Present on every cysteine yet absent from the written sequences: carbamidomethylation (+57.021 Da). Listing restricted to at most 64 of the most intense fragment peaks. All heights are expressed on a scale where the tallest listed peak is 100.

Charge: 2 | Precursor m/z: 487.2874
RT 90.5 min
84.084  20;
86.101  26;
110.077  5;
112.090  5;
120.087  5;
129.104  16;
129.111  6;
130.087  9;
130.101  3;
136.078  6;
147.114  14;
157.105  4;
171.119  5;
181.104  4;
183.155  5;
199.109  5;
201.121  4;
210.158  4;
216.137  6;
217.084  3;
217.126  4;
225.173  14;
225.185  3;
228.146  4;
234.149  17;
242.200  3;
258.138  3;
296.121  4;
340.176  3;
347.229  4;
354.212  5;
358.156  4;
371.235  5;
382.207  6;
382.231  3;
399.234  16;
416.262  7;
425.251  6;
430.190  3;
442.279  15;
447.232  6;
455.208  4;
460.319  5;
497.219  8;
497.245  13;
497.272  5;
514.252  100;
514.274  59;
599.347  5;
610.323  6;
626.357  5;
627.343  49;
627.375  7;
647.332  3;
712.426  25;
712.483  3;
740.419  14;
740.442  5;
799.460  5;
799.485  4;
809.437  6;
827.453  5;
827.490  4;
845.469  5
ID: RIEDLLSK (99%)
Modified residues: none; Calculated mass: 972.5604 Da; Mass error: -0.2 ppm; Matched intensity: 46%; Backbone bonds with an ion: 5 of 7; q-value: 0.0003; Precursor neutral mass: 972.560 Da; Residues whose order the peaks leave open: R1-E3
Labelled peaks:
84.084  20 (n/a);
86.101  26 (n/a);
110.077  5 (n/a);
112.090  5 (n/a);
120.087  5 (n/a);
129.104  16 (y1-H2O);
129.111  6 (n/a);
130.087  9 (y1-NH3);
130.101  3 (n/a);
136.078  6 (n/a);
147.114  14 (y1);
157.105  4 (n/a);
171.119  5 (n/a);
181.104  4 (n/a);
183.155  5 (n/a);
199.109  5 (n/a);
201.121  4 (int LS);
210.158  4 (n/a);
216.137  6 (y2-H2O);
217.084  3 (n/a);
217.126  4 (n/a);
225.173  14 (n/a);
225.185  3 (n/a);
228.146  4 (n/a);
234.149  17 (y2);
242.200  3 (a2);
258.138  3 (n/a);
296.121  4 (n/a);
340.176  3 (n/a);
347.229  4 (y3);
354.212  5 (n/a);
358.156  4 (n/a);
371.235  5 (a3);
382.207  6 (b3-NH3);
382.231  3 (n/a);
399.234  16 (b3);
416.262  7 (n/a);
425.251  6 (n/a);
430.190  3 (n/a);
442.279  15 (n/a);
447.232  6 (n/a);
455.208  4 (n/a);
460.319  5 (y4);
497.219  8 (n/a);
497.245  13 (n/a);
497.272  5 (n/a);
514.252  100 (b4);
514.274  59 (n/a);
599.347  5 (a5);
610.323  6 (b5-NH3);
626.357  5 (n/a);
627.343  49 (b5);
627.375  7 (n/a);
647.332  3 (n/a);
712.426  25 (n/a);
712.483  3 (n/a);
740.419  14 (b6);
740.442  5 (n/a);
799.460  5 (y7-H2O);
799.485  4 (n/a);
809.437  6 (b7-H2O);
827.453  5 (b7);
827.490  4 (n/a);
845.469  5 (n/a)

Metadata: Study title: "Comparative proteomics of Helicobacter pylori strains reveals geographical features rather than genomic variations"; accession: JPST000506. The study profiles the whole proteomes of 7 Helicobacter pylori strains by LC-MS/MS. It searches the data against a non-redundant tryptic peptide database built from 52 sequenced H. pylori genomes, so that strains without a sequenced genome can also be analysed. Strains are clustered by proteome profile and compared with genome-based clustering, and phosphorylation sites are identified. Sample details: organism: Helicobacter pylori. Proteins were digested with trypsin.